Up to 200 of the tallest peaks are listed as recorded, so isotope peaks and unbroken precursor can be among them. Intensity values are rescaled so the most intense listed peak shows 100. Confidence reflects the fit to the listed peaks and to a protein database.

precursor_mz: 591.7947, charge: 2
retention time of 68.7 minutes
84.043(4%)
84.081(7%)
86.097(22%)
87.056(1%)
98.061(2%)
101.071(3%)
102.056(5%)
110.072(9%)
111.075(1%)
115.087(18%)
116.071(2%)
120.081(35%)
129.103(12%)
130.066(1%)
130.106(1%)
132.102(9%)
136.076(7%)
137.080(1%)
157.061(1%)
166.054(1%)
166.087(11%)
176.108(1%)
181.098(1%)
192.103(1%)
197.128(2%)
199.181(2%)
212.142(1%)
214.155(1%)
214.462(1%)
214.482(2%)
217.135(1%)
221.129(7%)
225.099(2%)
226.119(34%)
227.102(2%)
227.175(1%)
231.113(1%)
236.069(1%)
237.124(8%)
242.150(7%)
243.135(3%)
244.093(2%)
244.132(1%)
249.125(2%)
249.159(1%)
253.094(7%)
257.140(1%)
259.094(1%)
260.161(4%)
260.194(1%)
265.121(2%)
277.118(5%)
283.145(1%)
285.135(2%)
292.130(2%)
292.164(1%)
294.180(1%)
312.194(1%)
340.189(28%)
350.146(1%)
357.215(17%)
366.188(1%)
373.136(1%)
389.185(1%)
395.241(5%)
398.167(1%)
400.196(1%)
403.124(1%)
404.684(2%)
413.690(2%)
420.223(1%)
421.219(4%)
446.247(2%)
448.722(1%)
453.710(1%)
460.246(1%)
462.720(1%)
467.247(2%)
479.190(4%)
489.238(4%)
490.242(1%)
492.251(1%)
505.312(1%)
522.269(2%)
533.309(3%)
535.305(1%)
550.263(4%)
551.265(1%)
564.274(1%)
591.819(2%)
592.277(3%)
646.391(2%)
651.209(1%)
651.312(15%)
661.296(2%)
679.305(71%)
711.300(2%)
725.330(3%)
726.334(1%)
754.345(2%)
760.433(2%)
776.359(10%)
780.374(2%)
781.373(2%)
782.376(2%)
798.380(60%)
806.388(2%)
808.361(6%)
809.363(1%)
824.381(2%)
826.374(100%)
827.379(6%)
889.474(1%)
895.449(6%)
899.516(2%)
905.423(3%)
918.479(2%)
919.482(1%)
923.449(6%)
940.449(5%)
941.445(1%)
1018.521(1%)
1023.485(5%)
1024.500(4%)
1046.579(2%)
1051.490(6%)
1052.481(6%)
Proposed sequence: TYREEFPQI (confident, 99%)
Calculated mass: 1181.5717 Da
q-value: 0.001
Source protein: Cysteine protease ATG4C (ATG4C, Q96DT6)
Position in protein: 90-98
Residues whose order the peaks leave open: T1-Y2
Peaks accounted for: 84.043 (Imm-E-H2O), 86.097 (Imm-L/I), 101.071 (Imm-Q), 102.056 (Imm-E), 120.081 (Imm-F), 132.102 (y1), 136.076 (Imm-Y), 137.080 (Imm-Y M+1), 226.119 (internal-PQ), 237.124 (a2), 242.150 (y2-H2O), 243.135 (y2-NH3), 249.125 (internal-EF-CO), 259.094 (internal-EE), 260.161 (y2), 265.121 (b2), 277.118 (internal-EF), 340.189 (y3-NH3), 357.215 (y3), 404.684 (b6-H2O++), 413.690 (b6++), 421.219 (b3), 522.269 (a4), 550.263 (b4), 551.265 (b4 M+1), 651.312 (a5), 661.296 (b5-H2O), 679.305 (b5), 798.380 (a6), 808.361 (b6-H2O), 809.363 (b6-H2O M+1), 826.374 (b6), 827.379 (b6 M+1), 905.423 (b7-H2O), 1023.485 (a8), 1051.490 (b8)

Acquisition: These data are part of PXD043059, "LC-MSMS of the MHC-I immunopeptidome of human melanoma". Sample from Homo sapiens. Recorded for this sample: extract: MHC class I immunoprecipitated peptides. Undigested sample; no protease applied. Which instrument? orbitrap.